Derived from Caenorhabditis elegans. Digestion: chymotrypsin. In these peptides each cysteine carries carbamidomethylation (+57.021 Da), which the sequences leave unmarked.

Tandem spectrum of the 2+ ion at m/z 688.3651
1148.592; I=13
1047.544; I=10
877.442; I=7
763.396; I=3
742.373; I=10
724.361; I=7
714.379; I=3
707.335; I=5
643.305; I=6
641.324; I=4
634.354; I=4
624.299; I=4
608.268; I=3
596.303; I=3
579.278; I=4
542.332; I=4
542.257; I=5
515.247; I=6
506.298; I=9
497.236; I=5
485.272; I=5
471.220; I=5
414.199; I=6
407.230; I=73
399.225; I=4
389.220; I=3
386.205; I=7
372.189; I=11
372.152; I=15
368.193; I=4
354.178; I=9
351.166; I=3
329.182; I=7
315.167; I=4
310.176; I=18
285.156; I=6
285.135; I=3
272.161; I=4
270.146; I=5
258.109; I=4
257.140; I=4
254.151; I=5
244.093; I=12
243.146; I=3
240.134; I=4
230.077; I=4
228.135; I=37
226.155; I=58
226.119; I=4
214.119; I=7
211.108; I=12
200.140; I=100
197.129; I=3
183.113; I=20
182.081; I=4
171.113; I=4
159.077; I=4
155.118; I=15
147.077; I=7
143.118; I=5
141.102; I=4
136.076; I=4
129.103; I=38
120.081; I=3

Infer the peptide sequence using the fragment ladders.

In neutral form, the 2+ precursor at m/z 688.3651 has a mass of 1374.716 Da.

y series from the C-terminal end, starting value H2O + H+ (19.018):
y1 182.081: +163.063 = Y
y2 310.176: +128.095 = K
y3 407.230: +97.054 = P
y4 506.298: +99.068 = V
y5 634.354: +128.056 = Q
y6 763.396: +129.042 = E
y7 877.442: +114.046 = N
y9 1047.544: +170.102 = a gap that fits A + V, or G + L/I (order open)
y10 1148.592: +101.048 = T
How far from the last y ion to MH+? 227.13 = a gap that fits A + R, or L/I + N, or Q + V (order open)

b-ion ladder, read starting at the N-terminus, from a single proton (1.007):
b2 228.135: +227.128 = a gap that fits A + R, or L/I + N, or Q + V (order open)
b3 329.182: +101.047 = T
b4 386.205: +57.023 = G
b ion 742.373: +356.168 = residues not identified by this step

Across the two ladders, b 386.205 to the complement of y 877.442: 113.08 = L/I

These singly charged ions give only part of the sequence: [227.128 Da]TGLNEQVPKY. L is written for L/I.

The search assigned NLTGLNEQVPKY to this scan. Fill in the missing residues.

Gap 227.128 -> NL (227.127)
Whole peptide: calculated 1374.714 Da, measured 1374.716.

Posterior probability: 0.99
Interpreted peaks: 182.081 y1 | 310.176 y2 | 407.230 y3 | 506.298 y4 | 634.354 y5 | 763.396 y6 | 877.442 y7 | 1047.544 y9 | 1148.592 y10 | 228.135 b2 | 329.182 b3 | 386.205 b4 | 742.373 b7 | 389.220 y3-H2O | 211.108 b2-NH3 | 368.193 b4-H2O | 596.303 b6-NH3 | 724.361 b7-H2O | 200.140 a2 | 714.379 a7 | 143.118 internal GL-CO | 159.077 internal TG | 171.113 internal GL | 197.129 internal VP | 226.155 internal PK | 244.093 internal NE | 254.151 internal LTG-H2O | 258.109 internal EQ | 272.161 internal LTG | 285.156 internal GLN | 372.152 internal NEQ | 414.199 internal GLNE | 471.220 internal NEQV | 136.076 immonium Y